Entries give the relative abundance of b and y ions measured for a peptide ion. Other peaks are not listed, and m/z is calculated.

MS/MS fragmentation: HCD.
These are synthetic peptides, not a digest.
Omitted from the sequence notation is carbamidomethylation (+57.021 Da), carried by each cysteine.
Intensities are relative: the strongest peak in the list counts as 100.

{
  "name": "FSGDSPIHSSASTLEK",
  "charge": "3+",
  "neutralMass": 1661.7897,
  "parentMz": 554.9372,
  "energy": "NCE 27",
  "mzs": [147.113, 235.108, 276.155, 292.129, 389.239, 407.156, 421.196, 464.712, 480.243, 490.287, 536.785, 577.319, 585.312, 628.828, 648.356, 686.341, 704.325, 714.852, 735.388, 758.368, 822.420, 959.479, 1072.563, 1169.616],
  "intensities": [4, 23, 2, 1, 1, 2, 1, 1, 7, 1, 1, 1, 11, 24, 1, 8, 1, 100, 4, 93, 10, 5, 1, 1],
  "ann": ["y1", "b2", "y2", "b3", "y3", "b4", "b8^2+", "b9^2+", "y9^2+", "y4", "y10^2+", "y5", "y11^2+", "y12^2+", "y6", "y13^2+", "b7", "y14^2+", "y7", "y15^2+", "y8", "y9", "y10", "y11"]
}

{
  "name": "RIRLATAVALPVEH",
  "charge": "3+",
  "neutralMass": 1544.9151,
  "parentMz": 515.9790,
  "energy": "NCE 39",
  "mzs": [156.077, 213.650, 241.124, 270.192, 285.119, 297.666, 305.711, 356.235, 384.188, 391.753, 426.294, 441.288, 476.806, 481.241, 533.348, 539.378, 581.875, 610.415, 631.409, 665.362, 695.930, 711.462, 782.500, 881.568, 952.605, 1065.689, 1261.810],
  "intensities": [100, 2, 1, 1, 13, 1, 1, 2, 2, 11, 1, 30, 82, 7, 61, 1, 17, 1, 7, 1, 5, 1, 1, 2, 6, 5, 1],
  "ann": ["y1", "b3^2+", "y4^2+", "b2", "y2", "y5^2+", "b5^2+", "b6^2+", "y3", "b7^2+", "b3", "b8^2+", "b9^2+", "y4", "b10^2+", "b4", "b11^2+", "b5", "b12^2+", "y6", "b13^2+", "b6", "b7", "b8", "b9", "b10", "b12"]
}

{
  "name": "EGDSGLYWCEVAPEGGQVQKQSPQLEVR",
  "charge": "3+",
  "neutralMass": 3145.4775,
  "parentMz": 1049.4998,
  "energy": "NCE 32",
  "mzs": [175.119, 187.071, 274.187, 302.098, 403.230, 446.152, 516.314, 542.809, 559.236, 644.373, 656.373, 722.299, 741.425, 748.913, 777.423, 828.457, 841.945, 890.471, 908.378, 925.990, 956.516, 975.524, 1040.045, 1068.409, 1084.611, 1120.060, 1212.670, 1213.100, 1294.632, 1311.738, 1367.557, 1439.797, 1496.818, 1553.839, 1682.882, 1779.935, 1850.972],
  "intensities": [25, 3, 39, 12, 15, 20, 10, 3, 24, 2, 2, 14, 56, 4, 18, 53, 4, 100, 7, 54, 36, 15, 13, 3, 24, 22, 24, 16, 9, 12, 2, 2, 4, 7, 3, 22, 6],
  "ann": ["y1", "b2", "y2", "b3", "y3", "b5", "y4", "y9^2+", "b6", "y5", "y11^2+", "b7", "y6", "y13^2+", "y14^2+", "y7", "y15^2+", "y16^2+", "b8", "y17^2+", "y8", "y18^2+", "y19^2+", "b9", "y9", "y20^2+", "y10", "y21^2+", "y22^2+", "y11", "b12", "y12", "y13", "y14", "y15", "y16", "y17"]
}

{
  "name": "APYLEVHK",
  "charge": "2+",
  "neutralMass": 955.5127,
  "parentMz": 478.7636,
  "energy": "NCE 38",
  "mzs": [147.113, 169.097, 284.172, 313.187, 332.160, 383.240, 443.245, 512.283, 625.367, 788.430, 885.483],
  "intensities": [85, 79, 100, 6, 10, 33, 47, 31, 76, 84, 11],
  "ann": ["y1", "b2", "y2", "y5^2+", "b3", "y3", "y7^2+", "y4", "y5", "y6", "y7"]
}

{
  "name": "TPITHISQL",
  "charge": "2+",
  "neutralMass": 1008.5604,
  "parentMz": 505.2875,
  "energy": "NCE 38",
  "mzs": [132.102, 199.108, 260.160, 275.653, 312.192, 332.195, 347.193, 375.711, 413.239, 439.740, 454.764, 460.277, 550.298, 597.336, 663.382, 698.383, 750.414, 811.467, 878.473, 908.520],
  "intensities": [100, 81, 26, 13, 52, 7, 17, 24, 32, 2, 9, 10, 89, 26, 42, 27, 21, 18, 3, 7],
  "ann": ["y1", "b2", "y2", "b5^2+", "b3", "b6^2+", "y3", "b7^2+", "b4", "b8^2+", "y8^2+", "y4", "b5", "y5", "b6", "y6", "b7", "y7", "b8", "y8"]
}

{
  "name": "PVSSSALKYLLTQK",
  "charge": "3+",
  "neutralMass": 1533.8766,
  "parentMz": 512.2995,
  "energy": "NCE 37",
  "mzs": [147.113, 197.128, 275.171, 284.160, 376.219, 458.225, 467.256, 489.303, 529.262, 602.387, 626.369, 642.346, 669.885, 719.419, 765.451, 893.545, 1006.630],
  "intensities": [97, 93, 44, 28, 93, 21, 13, 56, 30, 60, 27, 25, 51, 19, 100, 61, 18],
  "ann": ["y1", "b2", "y2", "b3", "y3", "b5", "b9^2+", "y4", "b6", "y5", "y11^2+", "b7", "y12^2+", "y13^2+", "y6", "y7", "y8"]
}

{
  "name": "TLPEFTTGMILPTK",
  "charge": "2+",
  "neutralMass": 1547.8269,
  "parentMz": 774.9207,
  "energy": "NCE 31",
  "mzs": [147.113, 215.139, 248.160, 312.192, 345.213, 458.297, 554.807, 571.381, 588.303, 667.855, 724.397, 759.443, 860.491, 961.539, 978.460, 1108.607, 1237.650, 1334.702],
  "intensities": [7, 13, 6, 2, 72, 22, 1, 7, 2, 100, 2, 23, 27, 36, 4, 60, 19, 32],
  "ann": ["y1", "b2", "y2", "b3", "y3", "y4", "y10^2+", "y5", "b5", "y12^2+", "y13^2+", "y7", "y8", "y9", "b9", "y10", "y11", "y12"]
}

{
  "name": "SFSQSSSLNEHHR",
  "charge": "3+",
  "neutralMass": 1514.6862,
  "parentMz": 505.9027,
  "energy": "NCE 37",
  "mzs": [175.119, 225.122, 235.108, 289.643, 312.178, 322.140, 346.665, 403.207, 446.723, 449.237, 490.239, 533.755, 537.230, 578.279, 597.784, 641.300, 692.322, 805.406, 892.438, 979.470, 1066.502],
  "intensities": [80, 6, 61, 3, 85, 9, 14, 15, 26, 75, 32, 48, 3, 38, 4, 21, 94, 41, 59, 55, 100],
  "ann": ["y1", "y3^2+", "b2", "y4^2+", "y2", "b3", "y5^2+", "y6^2+", "y7^2+", "y3", "y8^2+", "y9^2+", "b5", "y4", "y10^2+", "y11^2+", "y5", "y6", "y7", "y8", "y9"]
}

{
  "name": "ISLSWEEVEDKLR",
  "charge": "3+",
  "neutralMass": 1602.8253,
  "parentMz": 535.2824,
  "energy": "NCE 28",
  "mzs": [175.119, 201.123, 288.203, 380.222, 416.298, 509.264, 531.325, 602.304, 645.820, 660.367, 702.362, 745.878, 759.436, 888.479, 1017.521, 1290.632],
  "intensities": [6, 28, 3, 3, 8, 6, 6, 25, 53, 9, 70, 100, 7, 10, 6, 3],
  "ann": ["y1", "b2", "y2", "y6^2+", "y3", "y8^2+", "y4", "y9^2+", "y10^2+", "y5", "y11^2+", "y12^2+", "y6", "y7", "y8", "y10"]
}

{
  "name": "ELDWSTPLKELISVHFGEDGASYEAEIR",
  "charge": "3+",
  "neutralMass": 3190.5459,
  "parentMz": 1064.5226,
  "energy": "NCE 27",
  "mzs": [175.119, 288.203, 358.161, 488.283, 544.240, 732.320, 780.389, 790.852, 840.387, 867.421, 874.965, 883.903, 938.458, 940.445, 948.499, 995.479, 1041.531, 1061.508, 1099.044, 1230.624, 1239.549, 1281.148, 1296.570, 1443.639, 1580.698, 1611.863],
  "intensities": [47, 58, 36, 20, 15, 21, 13, 100, 18, 25, 77, 28, 15, 18, 42, 88, 30, 20, 19, 51, 19, 24, 93, 67, 21, 22],
  "ann": ["y1", "y2", "b3", "y4", "b4", "b6", "y6", "y14^2+", "y15^2+", "y7", "b15^2+", "y16^2+", "y8", "y17^2+", "b16^2+", "y9", "b18^2+", "y19^2+", "b19^2+", "y22^2+", "y11", "y23^2+", "y12", "y13", "y14", "b14"]
}

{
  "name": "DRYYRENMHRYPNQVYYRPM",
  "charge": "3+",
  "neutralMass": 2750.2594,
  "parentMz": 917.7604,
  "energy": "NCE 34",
  "mzs": [247.111, 272.135, 403.212, 566.276, 633.278, 711.328, 729.339, 743.867, 754.363, 792.860, 812.396, 828.407, 841.386, 877.916, 883.406, 898.408, 934.938, 999.459, 1167.562, 1175.035, 1240.573, 1330.625],
  "intensities": [58, 10, 6, 5, 5, 10, 16, 13, 10, 4, 20, 12, 7, 10, 11, 100, 20, 14, 34, 8, 8, 14],
  "ann": ["y2", "b2", "y3", "y4", "b9^2+", "b10^2+", "y5", "y11^2+", "b5", "b11^2+", "y12^2+", "y6", "b12^2+", "y13^2+", "b6", "b13^2+", "y14^2+", "y15^2+", "y9", "b17^2+", "y18^2+", "y10"]
}

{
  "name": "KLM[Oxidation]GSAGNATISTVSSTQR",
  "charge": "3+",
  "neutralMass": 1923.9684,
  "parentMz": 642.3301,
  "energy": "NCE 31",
  "mzs": [175.119, 242.186, 303.178, 388.192, 389.222, 404.225, 423.711, 446.243, 474.234, 491.257, 530.776, 533.275, 574.292, 578.289, 604.312, 661.334, 661.339, 677.358, 761.383, 775.377, 778.405, 846.414, 865.437, 947.461, 978.521, 1060.546, 1079.569, 1147.578],
  "intensities": [6, 1, 3, 7, 5, 6, 21, 1, 25, 21, 6, 4, 5, 84, 5, 6, 6, 39, 4, 22, 33, 22, 100, 31, 22, 6, 6, 2],
  "ann": ["y1", "b2", "y2", "b8^2+", "b3", "y3", "b9^2+", "b4", "b10^2+", "y4", "b11^2+", "b5", "b12^2+", "y5", "b6", "b7", "y13^2+", "y6", "b16^2+", "b8", "y7", "b9", "y8", "b10", "y9", "b11", "y10", "b12"]
}